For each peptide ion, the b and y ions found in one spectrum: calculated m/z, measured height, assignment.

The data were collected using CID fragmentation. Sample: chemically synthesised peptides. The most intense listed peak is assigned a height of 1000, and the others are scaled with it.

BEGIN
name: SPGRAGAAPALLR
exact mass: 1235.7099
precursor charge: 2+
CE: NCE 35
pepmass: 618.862
Ion m/z  relative abundance  Ion
175.1190  51  y1
185.0921  12  b2
242.1135  24  b3
288.2030  54  y2
299.1588  7  b7²⁺
320.7107  5  y6²⁺
334.6774  12  b8²⁺
356.2292  54  y7²⁺
383.2037  55  b9²⁺
398.2146  211  b4
401.2871  47  y3
418.7223  127  b10²⁺
420.2585  10  y9²⁺
469.2518  42  b5
472.3242  68  y4
475.2643  139  b11²⁺
498.3091  180  y10²⁺
526.8198  369  y11²⁺
531.8063  134  b12²⁺
569.3770  394  y5
575.3462  156  y12²⁺
597.3104  112  b7
640.4141  253  y6
668.3475  291  b8
711.4512  119  y7
765.4002  28  b9
768.4727  534  y8
836.4373  294  b10
839.5098  1000  y9
949.5214  379  b11
995.6109  11  y10
1052.6323  10  y11
1062.6055  500  b12
END

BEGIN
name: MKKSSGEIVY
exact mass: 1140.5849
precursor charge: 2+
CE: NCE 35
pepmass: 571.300
Ion m/z  relative abundance  Ion
182.0812  51  y1
260.1427  48  b2
281.1496  82  y2
310.1653  1  b6²⁺
374.6866  6  b7²⁺
388.2377  16  b3
394.2336  6  y3
431.2286  89  b8²⁺
475.2697  17  b4
480.7628  1000  b9²⁺
505.7795  16  y9²⁺
523.2762  3  y4
562.3018  251  b5
619.3232  5  b6
667.3297  8  y6
748.3658  67  b7
754.3618  11  y7
861.4499  188  b8
882.4567  93  y8
960.5182  94  b9
1010.5517  15  y9
END

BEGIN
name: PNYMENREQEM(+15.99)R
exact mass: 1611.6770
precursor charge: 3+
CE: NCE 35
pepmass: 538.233
Ion m/z  relative abundance  Ion
175.1190  11  y1
212.1030  139  b2
226.1021  5  y3²⁺
290.1314  3  y4²⁺
322.1544  72  y2
375.1663  72  b3
432.7032  18  y6²⁺
451.1969  16  y3
453.2003  15  b7²⁺
489.7247  194  y7²⁺
506.2068  44  b4
554.2460  209  y8²⁺
579.2555  17  y4
581.7509  8  b9²⁺
619.7662  335  y9²⁺
635.2494  44  b5
646.2722  107  b10²⁺
701.2979  1000  y10²⁺
708.2981  14  y5
719.7899  10  b11²⁺
758.3194  661  y11²⁺
864.3992  2  y6
905.3934  4  b7
978.4421  1  y7
1034.4360  2  b8
1291.5372  1  b10
END

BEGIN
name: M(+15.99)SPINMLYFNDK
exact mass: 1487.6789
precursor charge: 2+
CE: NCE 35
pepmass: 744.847
Ion m/z  relative abundance  Ion
235.0747  103  b2
262.1397  42  y2
332.1275  9  b3
376.1827  128  y3
400.2029  7  y6²⁺
445.2115  86  b4
522.7446  13  y8²⁺
523.2511  458  y4
559.2545  61  b5
579.2866  8  y9²⁺
627.8130  1000  y10²⁺
671.3290  30  y11²⁺
686.3144  627  y5
690.2949  190  b6
799.3985  330  y6
803.3790  169  b7
930.4390  190  y7
966.4423  175  b8
1044.4819  338  y8
1113.5107  71  b9
1157.5659  38  y9
1227.5537  25  b10
1254.6188  787  y10
1341.6508  25  y11
1342.5806  63  b11
END

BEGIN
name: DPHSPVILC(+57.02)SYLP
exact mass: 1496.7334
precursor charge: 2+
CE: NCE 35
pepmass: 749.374
Ion m/z  relative abundance  Ion
213.0870  1  b2
229.1547  8  y2
317.1532  1  b6²⁺
350.1459  1  b3
392.2180  2  y3
430.2372  1  b8²⁺
437.1779  2  b4
479.2500  5  y4
510.2526  2  b9²⁺
534.2307  3  b5
553.7686  3  b10²⁺
633.2991  14  b6
635.3002  172  b11²⁺
639.2807  36  y5
643.3341  3  y11²⁺
691.8423  1000  b12²⁺
691.8605  1000  y12²⁺
752.3647  6  y6
859.4672  31  b8
865.4488  14  y7
964.5172  1  y8
1019.4979  16  b9
1061.5699  3  y9
1106.5299  4  b10
1148.6021  2  y10
1269.5933  47  b11
1285.6609  1  y11
1382.6772  70  b12
1382.7137  70  y12
END

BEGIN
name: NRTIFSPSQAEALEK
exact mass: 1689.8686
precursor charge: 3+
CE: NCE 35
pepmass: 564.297
Ion m/z  relative abundance  Ion
186.6031  5  b3²⁺
195.1234  7  y3²⁺
243.1452  7  b4²⁺
271.1513  15  b2
276.1554  36  y2
295.1632  22  y5²⁺
316.6794  14  b5²⁺
330.6818  9  y6²⁺
360.1954  112  b6²⁺
372.1990  9  b3
389.2395  51  y3
394.7111  63  y7²⁺
408.7218  32  b7²⁺
438.2271  28  y8²⁺
452.2378  96  b8²⁺
460.2766  71  y4
485.2831  105  b4
486.7535  1000  y9²⁺
516.2671  187  b9²⁺
530.2695  256  y10²⁺
589.3192  199  y5
603.8037  69  y11²⁺
616.3069  78  b11²⁺
632.3515  259  b5
651.8255  38  b12²⁺
660.3457  295  y12²⁺
660.3563  295  y6
708.3675  124  b13²⁺
710.8696  28  y13²⁺
719.3835  801  b6
772.8888  186  b14²⁺
788.4149  205  y7
816.4363  18  b7
875.4469  69  y8
903.4683  31  b8
972.4996  86  y9
1031.5269  7  b9
1059.5317  22  y10
1206.6001  1  y11
END